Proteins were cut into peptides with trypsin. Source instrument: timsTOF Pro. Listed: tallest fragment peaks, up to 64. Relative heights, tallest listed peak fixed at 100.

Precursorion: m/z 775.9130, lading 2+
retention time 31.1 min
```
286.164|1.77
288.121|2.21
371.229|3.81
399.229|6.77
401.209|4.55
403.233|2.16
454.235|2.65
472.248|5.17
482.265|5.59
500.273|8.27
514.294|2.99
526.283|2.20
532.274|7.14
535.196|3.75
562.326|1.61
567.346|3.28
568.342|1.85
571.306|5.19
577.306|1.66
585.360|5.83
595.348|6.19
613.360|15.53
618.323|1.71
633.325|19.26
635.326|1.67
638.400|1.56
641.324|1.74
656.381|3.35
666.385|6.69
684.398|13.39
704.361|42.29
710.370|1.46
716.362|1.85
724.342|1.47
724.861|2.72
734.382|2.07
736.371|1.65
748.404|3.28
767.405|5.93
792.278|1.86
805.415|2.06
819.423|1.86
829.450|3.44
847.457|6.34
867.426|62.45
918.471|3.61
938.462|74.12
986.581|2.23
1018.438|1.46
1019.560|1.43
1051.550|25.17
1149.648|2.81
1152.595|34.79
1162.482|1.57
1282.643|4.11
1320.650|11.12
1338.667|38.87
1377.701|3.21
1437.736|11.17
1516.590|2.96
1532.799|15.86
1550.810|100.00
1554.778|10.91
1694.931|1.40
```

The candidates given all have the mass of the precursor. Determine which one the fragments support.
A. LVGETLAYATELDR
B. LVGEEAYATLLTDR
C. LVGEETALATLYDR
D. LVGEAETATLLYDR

(A)
Matched b and y ion counts: 18 for A, 5 for B, 5 for C and 5 for D.

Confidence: 0.99
Assigned peaks: 403.233 -> y3 +LDR | 532.274 -> y4 +E | 633.325 -> y5 +T | 704.361 -> y6 +A | 867.426 -> y7 +Y | 938.462 -> y8 +A | 1051.550 -> y9 +L | 526.283 -> y9(2+) | 1152.595 -> y10 +T | 641.324 -> y11(2+) +E | 1338.667 -> y12 +G | 1437.736 -> y13 +V | 399.229 -> b4 | 500.273 -> b5 +T | 613.360 -> b6 +L | 684.398 -> b7 +A | 847.457 -> b8 +Y | 1019.560 -> b10 +AT | 1320.650 -> y12-18 | 710.370 -> y13-18(2+) | 482.265 -> b5-18 | 595.348 -> b6-18 | 666.385 -> b7-18 | 829.450 -> b8-18 | 371.229 -> a4 | 767.405 -> precursor-17(2+) | 1550.810 -> precursor | 288.121 -> GET internal | 401.209 -> GETL internal